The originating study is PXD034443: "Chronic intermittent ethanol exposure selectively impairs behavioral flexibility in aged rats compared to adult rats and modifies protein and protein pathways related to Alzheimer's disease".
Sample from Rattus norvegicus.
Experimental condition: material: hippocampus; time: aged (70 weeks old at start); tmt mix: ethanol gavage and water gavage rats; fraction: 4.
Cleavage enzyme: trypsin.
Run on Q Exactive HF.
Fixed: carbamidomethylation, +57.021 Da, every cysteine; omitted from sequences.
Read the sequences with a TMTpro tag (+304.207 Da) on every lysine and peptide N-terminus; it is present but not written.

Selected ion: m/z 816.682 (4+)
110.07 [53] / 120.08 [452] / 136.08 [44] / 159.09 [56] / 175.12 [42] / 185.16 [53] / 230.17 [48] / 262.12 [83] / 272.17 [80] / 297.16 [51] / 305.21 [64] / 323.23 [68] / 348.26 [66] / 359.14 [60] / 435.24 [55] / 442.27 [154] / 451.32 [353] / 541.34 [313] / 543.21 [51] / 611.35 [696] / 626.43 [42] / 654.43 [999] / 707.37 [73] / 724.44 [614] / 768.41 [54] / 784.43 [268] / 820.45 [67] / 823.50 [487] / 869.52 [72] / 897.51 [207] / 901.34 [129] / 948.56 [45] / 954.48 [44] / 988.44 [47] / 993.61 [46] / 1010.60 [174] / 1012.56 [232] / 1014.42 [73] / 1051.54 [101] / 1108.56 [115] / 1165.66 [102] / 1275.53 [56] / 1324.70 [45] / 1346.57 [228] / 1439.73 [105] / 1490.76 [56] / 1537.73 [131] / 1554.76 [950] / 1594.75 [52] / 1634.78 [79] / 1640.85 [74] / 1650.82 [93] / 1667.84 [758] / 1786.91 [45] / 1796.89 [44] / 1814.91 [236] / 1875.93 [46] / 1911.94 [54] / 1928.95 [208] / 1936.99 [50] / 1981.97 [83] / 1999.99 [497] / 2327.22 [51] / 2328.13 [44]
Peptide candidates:
1. HVIPM[Oxidation]NPNTDDLFNAVGDGIVLCK: 99%
Cleavages seen: 18 of 23; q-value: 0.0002; Source protein: Lymphocyte cytosolic protein 1 (Lcp1, A0A8I6G984); Organism: Rattus norvegicus; Observed mass: 3262.699 Da
Interpreted peaks:
- y1, 451.32
- y2, 611.35
- y3, 724.44
- y4, 823.50
- y6, 993.61
- y8, 1165.66
- b1, 442.27
- b2, 541.34
- b3, 654.43
- b6, 1012.56
- b9, 1324.70
- b10, 1439.73
- b11, 1554.76
- b12, 1667.84
- b13, 1814.91
- b14, 1928.95
- b15, 1999.99
- b19, 2328.13
- b6-CH4SO, 948.56
- b11-CH4SO, 1490.76
- b11-NH3, 1537.73
- b12-NH3, 1650.82
- b13-H2O, 1796.89
- b14-NH3, 1911.94
- b15-H2O, 1981.97
- a3, 626.43
- a13, 1786.91
- int(FN), 262.12
- int(PM[Oxidation]N), 359.14
- int(PNTDD), 543.21
- H immonium, 110.07
- F immonium, 120.08
- cleaved tag, 305.21